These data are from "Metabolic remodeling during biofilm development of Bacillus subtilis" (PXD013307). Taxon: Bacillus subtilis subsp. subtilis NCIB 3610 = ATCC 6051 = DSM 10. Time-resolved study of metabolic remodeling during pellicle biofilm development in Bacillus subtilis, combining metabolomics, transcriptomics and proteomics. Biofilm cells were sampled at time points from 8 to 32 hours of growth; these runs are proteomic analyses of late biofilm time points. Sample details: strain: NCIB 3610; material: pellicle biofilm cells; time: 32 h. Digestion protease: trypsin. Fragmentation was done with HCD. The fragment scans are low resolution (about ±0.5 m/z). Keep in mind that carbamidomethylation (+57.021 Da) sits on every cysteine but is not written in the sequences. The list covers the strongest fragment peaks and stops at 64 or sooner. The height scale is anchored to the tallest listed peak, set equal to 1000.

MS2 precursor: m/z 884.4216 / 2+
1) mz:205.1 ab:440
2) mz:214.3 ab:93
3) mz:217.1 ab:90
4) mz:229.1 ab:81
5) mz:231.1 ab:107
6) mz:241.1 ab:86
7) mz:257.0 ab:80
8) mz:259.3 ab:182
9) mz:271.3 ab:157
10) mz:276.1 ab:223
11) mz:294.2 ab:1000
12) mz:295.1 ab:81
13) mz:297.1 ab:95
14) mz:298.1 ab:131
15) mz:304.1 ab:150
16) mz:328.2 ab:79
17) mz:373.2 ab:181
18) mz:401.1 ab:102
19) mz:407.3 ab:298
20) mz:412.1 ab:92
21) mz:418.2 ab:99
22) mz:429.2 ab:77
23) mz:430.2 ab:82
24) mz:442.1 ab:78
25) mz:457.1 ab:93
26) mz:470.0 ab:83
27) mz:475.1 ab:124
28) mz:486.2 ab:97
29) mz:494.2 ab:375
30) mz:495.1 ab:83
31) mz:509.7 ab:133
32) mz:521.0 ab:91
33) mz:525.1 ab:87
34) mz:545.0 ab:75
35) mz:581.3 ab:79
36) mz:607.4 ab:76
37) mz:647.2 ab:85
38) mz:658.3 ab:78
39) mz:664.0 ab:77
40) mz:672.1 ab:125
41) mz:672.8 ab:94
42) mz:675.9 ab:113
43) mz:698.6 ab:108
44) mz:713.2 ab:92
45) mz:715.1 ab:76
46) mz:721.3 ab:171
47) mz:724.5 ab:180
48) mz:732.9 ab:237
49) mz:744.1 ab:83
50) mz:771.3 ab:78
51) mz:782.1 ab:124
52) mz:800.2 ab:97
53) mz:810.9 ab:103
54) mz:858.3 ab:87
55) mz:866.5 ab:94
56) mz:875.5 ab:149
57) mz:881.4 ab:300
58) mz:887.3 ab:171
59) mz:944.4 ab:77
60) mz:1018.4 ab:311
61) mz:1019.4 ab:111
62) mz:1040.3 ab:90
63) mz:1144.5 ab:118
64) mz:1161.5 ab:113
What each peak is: y2+ +FK (294.2), y3+ +L (407.3), y4+ +S (494.2), y5+ +L (607.4), y6+ +N (721.3), y7+ +C (881.4), y8+ +H (1018.4), y8++ (509.7), y12++ (675.9), y13++ +N (732.9), y15++ +GV (810.9), b2+ +FG (205.1), b3+ +V (304.1), b4+ +N (418.2), b5+ +G (475.1), b9+ (887.3), b11++ +CN (581.3), b4-NH3+ (401.1), b5-H2O+ (457.1), b6-NH3+ (545.0), a3+ or y2-H2O+ (276.1), precursor-H2O++ (875.5), y4+ iso1 (495.1), y8+ iso1 (1019.4)
Peptide: FGVNGSGMHCNLSLFK
Probability: 0.99
Calculated mass: 1766.8232 Da | Error: +3.1 ppm | Backbone bonds with an ion: 12 of 15 | Species: Bacillus subtilis | Termini: one end was not made by the enzyme | Residues the ladder does not order: S6-M8, F15-K16